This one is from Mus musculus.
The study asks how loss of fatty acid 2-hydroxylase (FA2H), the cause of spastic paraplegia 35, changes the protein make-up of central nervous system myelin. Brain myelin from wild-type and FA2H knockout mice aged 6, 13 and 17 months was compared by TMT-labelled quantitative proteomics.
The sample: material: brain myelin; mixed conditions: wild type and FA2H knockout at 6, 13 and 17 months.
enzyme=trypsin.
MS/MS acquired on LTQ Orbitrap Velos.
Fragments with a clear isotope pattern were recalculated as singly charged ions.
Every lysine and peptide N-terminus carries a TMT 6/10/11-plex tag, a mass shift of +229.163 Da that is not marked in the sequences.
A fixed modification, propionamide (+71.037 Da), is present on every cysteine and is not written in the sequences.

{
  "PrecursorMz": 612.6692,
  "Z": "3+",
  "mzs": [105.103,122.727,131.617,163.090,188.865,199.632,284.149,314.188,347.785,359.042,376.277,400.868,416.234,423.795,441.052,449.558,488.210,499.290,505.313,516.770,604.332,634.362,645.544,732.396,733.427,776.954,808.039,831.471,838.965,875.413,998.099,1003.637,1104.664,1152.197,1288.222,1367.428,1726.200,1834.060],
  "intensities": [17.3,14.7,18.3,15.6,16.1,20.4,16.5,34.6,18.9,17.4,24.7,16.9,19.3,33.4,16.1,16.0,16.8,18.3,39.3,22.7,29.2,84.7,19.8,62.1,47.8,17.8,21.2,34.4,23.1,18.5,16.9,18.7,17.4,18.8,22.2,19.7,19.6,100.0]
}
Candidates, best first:
* ISCQVNSAVEEK	99%
PTMs: only the fixed ones
Formula: C72[13C]8H136N18[15N]2O26S
Calculated monoisotopic mass: 1834.9864 Da
Protein match: Anillin (Anln, Q8K298)
Protein positions: 973-984
Organism: Mus musculus
Peak labels: 376.277: y1, 505.313: y2, 604.332: b3, 634.362: y3, 732.396: b4, 733.427: y4, 831.471: b5